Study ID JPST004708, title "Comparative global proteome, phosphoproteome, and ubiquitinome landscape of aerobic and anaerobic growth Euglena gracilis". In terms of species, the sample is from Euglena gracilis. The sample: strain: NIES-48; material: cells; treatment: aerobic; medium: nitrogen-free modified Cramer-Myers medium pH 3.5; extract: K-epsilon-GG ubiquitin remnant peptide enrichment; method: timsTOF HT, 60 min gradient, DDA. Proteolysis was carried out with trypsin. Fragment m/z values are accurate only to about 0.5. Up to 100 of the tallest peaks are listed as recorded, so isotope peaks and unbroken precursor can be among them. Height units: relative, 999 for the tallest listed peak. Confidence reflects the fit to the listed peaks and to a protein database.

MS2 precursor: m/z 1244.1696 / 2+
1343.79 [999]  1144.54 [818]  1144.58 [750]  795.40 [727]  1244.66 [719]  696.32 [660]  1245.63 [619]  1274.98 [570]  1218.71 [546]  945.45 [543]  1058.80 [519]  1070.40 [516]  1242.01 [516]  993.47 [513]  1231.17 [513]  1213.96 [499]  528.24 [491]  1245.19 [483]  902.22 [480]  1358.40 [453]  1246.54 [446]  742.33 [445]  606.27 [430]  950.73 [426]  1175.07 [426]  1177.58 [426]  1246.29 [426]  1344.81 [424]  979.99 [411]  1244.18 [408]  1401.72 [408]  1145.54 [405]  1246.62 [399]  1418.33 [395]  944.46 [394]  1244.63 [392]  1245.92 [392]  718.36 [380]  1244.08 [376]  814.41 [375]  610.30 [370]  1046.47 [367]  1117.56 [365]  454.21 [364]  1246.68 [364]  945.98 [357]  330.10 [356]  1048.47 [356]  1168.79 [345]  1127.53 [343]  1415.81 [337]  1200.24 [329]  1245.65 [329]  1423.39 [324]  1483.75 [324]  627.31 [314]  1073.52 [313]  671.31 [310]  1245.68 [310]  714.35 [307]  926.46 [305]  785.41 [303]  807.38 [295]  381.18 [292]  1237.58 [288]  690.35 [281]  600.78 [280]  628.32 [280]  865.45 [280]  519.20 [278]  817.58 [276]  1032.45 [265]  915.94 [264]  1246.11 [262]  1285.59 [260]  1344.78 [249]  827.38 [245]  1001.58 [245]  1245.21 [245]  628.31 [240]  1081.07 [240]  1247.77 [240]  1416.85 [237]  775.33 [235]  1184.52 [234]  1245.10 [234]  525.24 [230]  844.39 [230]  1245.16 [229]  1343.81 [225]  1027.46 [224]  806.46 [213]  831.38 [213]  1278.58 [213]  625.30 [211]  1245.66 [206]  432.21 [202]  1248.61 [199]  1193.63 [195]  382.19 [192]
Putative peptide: EVVEAVSVMEAPPMIVVGLVGYAK
P(correct): 90%
Close rivals: nothing close
Mods: none
Molecular formula: C113H187N25O33S2
Mass error: +3.3 ppm
Bonds covered: 10 of 23
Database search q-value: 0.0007
Protein: 60S large subunit ribosomal protein uL3 (A0A7L5NVJ1)
Measured neutral mass: 2486.325 Da
Stretches of unproven order: E1-V3, E4-A5, V8-M9, P13-V16, V17-G21, Y22-K24
Peak assignments: 1343.79 y13 | 1144.54 b11 | 795.40 b8-H2O | 696.32 b7-H2O | 528.24 b5 | 1246.62 y12 | 944.46 b9 | 627.31 b6 | 1073.52 b10 | 714.35 b7 | 926.46 b9-H2O | 381.18 y3 | 690.35 y7-NH3 | 519.20 y5-H2O | 1001.58 y10-NH3 | 1081.07 y21^2+ | 806.46 y8